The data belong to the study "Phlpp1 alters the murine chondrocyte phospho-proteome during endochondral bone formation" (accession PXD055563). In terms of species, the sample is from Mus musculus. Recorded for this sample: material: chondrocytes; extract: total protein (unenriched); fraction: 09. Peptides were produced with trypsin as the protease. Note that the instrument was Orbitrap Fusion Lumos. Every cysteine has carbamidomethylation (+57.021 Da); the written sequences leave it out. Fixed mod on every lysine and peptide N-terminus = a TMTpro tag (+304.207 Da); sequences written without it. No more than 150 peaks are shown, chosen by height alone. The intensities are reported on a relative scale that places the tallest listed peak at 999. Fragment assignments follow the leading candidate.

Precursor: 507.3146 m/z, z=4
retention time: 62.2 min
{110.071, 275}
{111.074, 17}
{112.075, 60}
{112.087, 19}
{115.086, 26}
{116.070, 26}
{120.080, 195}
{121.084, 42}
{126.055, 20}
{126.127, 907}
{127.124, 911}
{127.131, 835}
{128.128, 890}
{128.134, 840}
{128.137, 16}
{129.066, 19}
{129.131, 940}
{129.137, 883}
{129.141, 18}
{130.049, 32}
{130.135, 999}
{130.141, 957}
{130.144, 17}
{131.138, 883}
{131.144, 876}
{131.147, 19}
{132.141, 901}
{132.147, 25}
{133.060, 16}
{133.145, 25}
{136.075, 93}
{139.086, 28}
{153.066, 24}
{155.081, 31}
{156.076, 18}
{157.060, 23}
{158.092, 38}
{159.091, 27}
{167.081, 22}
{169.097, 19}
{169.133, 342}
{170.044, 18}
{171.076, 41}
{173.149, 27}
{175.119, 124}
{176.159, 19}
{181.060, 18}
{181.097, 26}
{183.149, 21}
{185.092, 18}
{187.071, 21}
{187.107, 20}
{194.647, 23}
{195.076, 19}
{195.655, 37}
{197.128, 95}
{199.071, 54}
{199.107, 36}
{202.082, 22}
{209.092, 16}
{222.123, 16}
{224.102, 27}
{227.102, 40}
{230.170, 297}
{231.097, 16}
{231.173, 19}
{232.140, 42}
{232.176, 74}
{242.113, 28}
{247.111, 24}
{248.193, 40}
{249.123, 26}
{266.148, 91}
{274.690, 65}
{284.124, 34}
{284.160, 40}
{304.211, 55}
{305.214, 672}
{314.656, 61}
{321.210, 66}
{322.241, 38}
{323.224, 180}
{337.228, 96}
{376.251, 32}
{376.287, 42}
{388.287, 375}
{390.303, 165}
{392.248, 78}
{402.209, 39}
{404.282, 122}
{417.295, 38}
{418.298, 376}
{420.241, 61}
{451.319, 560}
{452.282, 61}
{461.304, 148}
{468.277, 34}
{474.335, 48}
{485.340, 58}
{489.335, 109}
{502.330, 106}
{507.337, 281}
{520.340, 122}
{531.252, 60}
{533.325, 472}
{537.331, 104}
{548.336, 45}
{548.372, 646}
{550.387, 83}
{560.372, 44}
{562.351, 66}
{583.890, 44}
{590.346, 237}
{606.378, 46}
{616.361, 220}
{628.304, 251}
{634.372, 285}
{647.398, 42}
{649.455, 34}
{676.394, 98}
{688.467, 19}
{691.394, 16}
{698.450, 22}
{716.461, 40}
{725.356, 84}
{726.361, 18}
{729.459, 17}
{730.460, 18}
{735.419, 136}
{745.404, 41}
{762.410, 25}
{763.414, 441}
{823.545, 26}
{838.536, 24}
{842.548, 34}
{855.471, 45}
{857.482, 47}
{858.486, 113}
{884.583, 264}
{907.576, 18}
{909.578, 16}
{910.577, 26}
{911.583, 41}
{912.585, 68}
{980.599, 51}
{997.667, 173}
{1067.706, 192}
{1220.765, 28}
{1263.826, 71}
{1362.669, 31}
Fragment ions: 126.127 -> reporter ion, 127.124 -> reporter ion, 127.131 -> reporter ion, 128.128 -> reporter ion, 128.134 -> reporter ion, 128.137 -> reporter ion, 129.131 -> reporter ion, 129.137 -> reporter ion, 129.141 -> reporter ion, 130.135 -> reporter ion, 130.141 -> reporter ion, 130.144 -> reporter ion, 131.138 -> reporter ion, 131.144 -> reporter ion, 131.147 -> reporter ion, 132.141 -> reporter ion, 132.147 -> reporter ion, 133.145 -> reporter ion, 266.148 -> internal PVS-H2O, 274.690 -> y2++, 284.160 -> internal PVS, 305.214 -> whole tag, 390.303 -> a1, 418.298 -> b1, 451.319 -> y1, 533.325 -> b2, 548.372 -> y2, 583.890 -> y5++, 606.378 -> a3, 616.361 -> b3-H2O, 634.372 -> b3, 716.461 -> internal PVSK, 735.419 -> a4, 745.404 -> b4-H2O, 763.414 -> b4, 1067.706 -> y4, 1263.826 -> y6
Suggested sequence: IDTEPVSKPK
Posterior probability: 0.99
Runners-up: none in contention
Elemental formula: C73[13C]21H159N15[15N]6O26
Monoisotopic mass: 2025.2292 Da
Mass error: +0.1 ppm
Explained intensity: 68%
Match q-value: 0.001
Source protein: CD2-associated protein (Cd2ap, Q9JLQ0)